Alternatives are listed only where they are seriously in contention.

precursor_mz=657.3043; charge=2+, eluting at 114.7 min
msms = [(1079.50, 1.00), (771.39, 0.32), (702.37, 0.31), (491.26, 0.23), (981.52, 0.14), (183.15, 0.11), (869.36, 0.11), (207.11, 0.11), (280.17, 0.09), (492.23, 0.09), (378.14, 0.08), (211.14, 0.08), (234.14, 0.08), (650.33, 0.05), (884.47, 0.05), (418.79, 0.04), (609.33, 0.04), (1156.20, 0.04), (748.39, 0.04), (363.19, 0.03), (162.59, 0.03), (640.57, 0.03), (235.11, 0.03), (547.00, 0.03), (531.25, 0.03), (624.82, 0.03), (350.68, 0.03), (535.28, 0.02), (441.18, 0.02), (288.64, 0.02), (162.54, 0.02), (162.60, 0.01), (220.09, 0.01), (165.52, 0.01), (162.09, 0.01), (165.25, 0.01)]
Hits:
1. FSPLS(ph)PLEESK, confident, 99%
Modifications: phosphorylation on S5 | Precursor error: -0.9 ppm | Backbone bonds with an ion: 6 of 10 | Measured neutral mass: 1312.594 Da | Order not fixed by the main ion series: F1-S2, P3-L4, P6-L7, S10-K11
Explained peaks: int PL-28 183.15 | a2 207.11 | int PL 211.14 | y2 234.14 | b2 235.11 | y3 363.19 | int PLS(ph) 378.14 | y9-98(2+) 491.26 | y4 492.23 | y9-18(2+) 531.25 | y6 702.37 | y7-98 771.39 | y7 869.36 | y8-98 884.47 | y9-98 981.52 | y9 1079.50

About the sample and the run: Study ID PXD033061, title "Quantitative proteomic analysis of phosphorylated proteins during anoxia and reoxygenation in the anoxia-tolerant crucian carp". The sample was sourced from Carassius carassius. Sample details: material: brain; extract: phosphopeptides (TiO2 enrichment). Protease used: trypsin. Which instrument? Q Exactive.